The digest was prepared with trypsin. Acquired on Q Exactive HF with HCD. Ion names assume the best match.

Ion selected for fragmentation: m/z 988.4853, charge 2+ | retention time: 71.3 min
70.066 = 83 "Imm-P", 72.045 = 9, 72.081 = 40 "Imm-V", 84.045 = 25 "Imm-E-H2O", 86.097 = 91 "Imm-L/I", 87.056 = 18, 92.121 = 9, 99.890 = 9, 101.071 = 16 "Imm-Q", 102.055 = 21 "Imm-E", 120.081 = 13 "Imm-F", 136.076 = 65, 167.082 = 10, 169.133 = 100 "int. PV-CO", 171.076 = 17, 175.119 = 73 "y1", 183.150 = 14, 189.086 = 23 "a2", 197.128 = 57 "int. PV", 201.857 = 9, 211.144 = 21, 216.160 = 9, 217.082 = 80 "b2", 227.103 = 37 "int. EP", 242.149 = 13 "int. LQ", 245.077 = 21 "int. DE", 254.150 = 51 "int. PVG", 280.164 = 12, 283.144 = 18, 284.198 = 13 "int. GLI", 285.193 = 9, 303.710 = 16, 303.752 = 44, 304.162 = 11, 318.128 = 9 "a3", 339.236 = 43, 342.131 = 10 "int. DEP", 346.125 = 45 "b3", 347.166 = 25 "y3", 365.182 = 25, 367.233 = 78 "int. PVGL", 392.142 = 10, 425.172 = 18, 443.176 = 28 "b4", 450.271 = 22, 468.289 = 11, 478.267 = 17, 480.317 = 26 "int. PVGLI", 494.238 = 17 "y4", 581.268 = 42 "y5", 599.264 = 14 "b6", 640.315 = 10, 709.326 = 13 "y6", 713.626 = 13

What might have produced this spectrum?
TDEPVGLIAEELQSFGDR (99%)

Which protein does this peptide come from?
Beta-ketoacyl-[acyl-carrier-protein] synthase III (fabH, A0ABM9MUU3), residues 169 to 186.

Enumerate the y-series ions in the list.
y1, y3, y4, y5 and y6.

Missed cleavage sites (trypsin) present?
Zero missed sites.

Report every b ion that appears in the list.
b2, b3, b4 and b6.